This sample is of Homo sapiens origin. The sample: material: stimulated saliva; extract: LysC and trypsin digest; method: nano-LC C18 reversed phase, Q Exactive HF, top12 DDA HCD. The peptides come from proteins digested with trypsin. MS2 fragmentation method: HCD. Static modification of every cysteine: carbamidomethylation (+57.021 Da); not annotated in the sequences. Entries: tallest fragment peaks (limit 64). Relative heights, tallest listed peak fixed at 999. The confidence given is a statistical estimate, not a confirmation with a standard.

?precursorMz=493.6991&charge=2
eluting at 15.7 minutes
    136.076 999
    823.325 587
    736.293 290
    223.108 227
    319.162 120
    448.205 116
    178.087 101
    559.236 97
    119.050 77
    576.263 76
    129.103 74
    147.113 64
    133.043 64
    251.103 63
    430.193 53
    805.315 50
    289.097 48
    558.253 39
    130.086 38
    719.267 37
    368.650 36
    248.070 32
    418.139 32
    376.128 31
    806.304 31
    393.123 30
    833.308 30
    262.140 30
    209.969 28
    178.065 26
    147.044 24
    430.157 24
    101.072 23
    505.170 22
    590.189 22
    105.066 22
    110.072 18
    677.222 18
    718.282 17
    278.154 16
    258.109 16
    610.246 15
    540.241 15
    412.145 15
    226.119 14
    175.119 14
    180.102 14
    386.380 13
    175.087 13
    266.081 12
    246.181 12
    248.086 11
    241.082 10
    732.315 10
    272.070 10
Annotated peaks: y1 at 147.113 | y2 at 262.140 | y3 at 319.162 | y4 at 448.205 | y5 at 576.263 | y6 at 736.293 | y6^2 at 368.650 | y7 at 823.325 | b2 at 251.103 | y1-18 at 129.103 | y1-17 at 130.086 | y4-18 at 430.193 | y5-18 at 558.253 | y5-17 at 559.236 | y6-18 at 718.282 | y6-17 at 719.267 | y7-18 at 805.315 | y7-17 at 806.304 | b3-18 at 393.123 | a2 at 223.108 | internal-SC at 248.070 | internal-QE at 258.109 | internal-CQ at 289.097 | internal-SCQ at 376.128 | internal-CQE at 418.139 | internal-QEGD at 430.157 | internal-SCQE at 505.170 | imm. Q at 101.072 | imm. C(cam) at 133.043 | imm. Y at 136.076
Interpretation: YSCQEGDK
Confidence in the match: very strong
Competing matches: -
Modifications: only the fixed ones
Calculated mass: 985.3811 Da
Mass error: +2.6 ppm
Share of listed intensity explained: 86%
Backbone bonds with an ion: 7 of 7
Source protein: Protein S100-A2 (S100A2, P29034)
Protein positions: 20-27
Taxon: Homo sapiens
Order taken from the database: none